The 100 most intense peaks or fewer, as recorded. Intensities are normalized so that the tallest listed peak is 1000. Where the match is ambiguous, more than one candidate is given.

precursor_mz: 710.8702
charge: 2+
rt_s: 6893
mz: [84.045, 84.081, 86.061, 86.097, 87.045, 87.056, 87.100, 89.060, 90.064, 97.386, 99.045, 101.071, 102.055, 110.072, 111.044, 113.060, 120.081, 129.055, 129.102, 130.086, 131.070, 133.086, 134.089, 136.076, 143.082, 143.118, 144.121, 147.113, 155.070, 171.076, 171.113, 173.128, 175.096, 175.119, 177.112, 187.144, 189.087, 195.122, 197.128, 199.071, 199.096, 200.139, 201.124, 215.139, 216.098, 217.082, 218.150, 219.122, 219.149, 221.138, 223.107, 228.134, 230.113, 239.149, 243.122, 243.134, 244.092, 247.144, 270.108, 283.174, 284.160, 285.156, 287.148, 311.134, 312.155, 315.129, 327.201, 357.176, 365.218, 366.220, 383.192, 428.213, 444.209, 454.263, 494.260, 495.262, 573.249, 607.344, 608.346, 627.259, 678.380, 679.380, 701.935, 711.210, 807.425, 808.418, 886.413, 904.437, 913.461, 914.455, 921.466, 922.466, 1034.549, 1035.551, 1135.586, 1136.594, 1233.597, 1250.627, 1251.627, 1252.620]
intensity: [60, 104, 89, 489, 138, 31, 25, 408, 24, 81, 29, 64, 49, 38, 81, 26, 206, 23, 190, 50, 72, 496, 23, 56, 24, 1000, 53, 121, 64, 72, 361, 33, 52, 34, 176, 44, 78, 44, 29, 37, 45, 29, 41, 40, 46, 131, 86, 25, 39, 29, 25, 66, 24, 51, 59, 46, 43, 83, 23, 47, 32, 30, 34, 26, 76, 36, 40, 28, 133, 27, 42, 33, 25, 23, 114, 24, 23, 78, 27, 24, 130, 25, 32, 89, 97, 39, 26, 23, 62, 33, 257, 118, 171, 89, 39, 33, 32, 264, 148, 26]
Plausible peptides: {"AVN[Deamidated]TLNEALEFAK": "99%"}
Elemental formula: C63H101N15O22
Monoisotopic mass: 1419.7246 Da
Intensity explained: 62%
Cleavages seen: 10 of 12
Species: Homo sapiens
Precursor neutral mass: 1419.726 Da
Order not shown by the fragments: A1-V2, N3-T4
Assignments: 147.113 is y1; 218.150 is y2; 365.218 is y3; 494.260 is y4; 607.344 is y5; 678.380 is y6; 807.425 is y7; 921.466 is y8; 1034.549 is y9; 1250.627 is y11; 171.113 is b2; 129.102 is y1-H2O; 130.086 is y1-NH3; 200.139 is y2-H2O; 201.124 is y2-NH3; 904.437 is y8-NH3; 1233.597 is y11-NH3; 143.118 is a2; 187.144 is internal TL-CO; 189.087 is internal N[Deamidated]T-CO; 197.128 is internal TL-H2O; 199.071 is internal N[Deamidated]T-H2O; 215.139 is internal TL; 216.098 is internal NE-CO; 217.082 is internal N[Deamidated]T; 228.134 is internal LN; 243.134 is internal LE; 244.092 is internal NE; 315.129 is internal NEA; 357.176 is internal LNE; 428.213 is internal LNEA; 444.209 is internal N[Deamidated]TLN; 84.045 is imm(E-H2O); 84.081 is imm(K-NH3); 86.097 is imm(L/I); 87.056 is imm(N); 102.055 is imm(E); 120.081 is imm(F); 87.100 is imm(L/I)+i; 144.121 is a2+i; 366.220 is y3+i; 495.262 is y4+i; 608.346 is y5+i; 679.380 is y6+i; 922.466 is y8+i; 1035.551 is y9+i; 1251.627 is y11+i; 1252.620 is y11+2i

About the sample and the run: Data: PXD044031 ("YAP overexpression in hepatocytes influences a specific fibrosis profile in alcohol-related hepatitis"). Source organism: Homo sapiens. The sample: material: liver tissue; extract: insoluble fraction (RIPA pellet re-extraction). Proteins were proteolysed with trypsin. Instrument: Q Exactive Plus (fragmentation by HCD).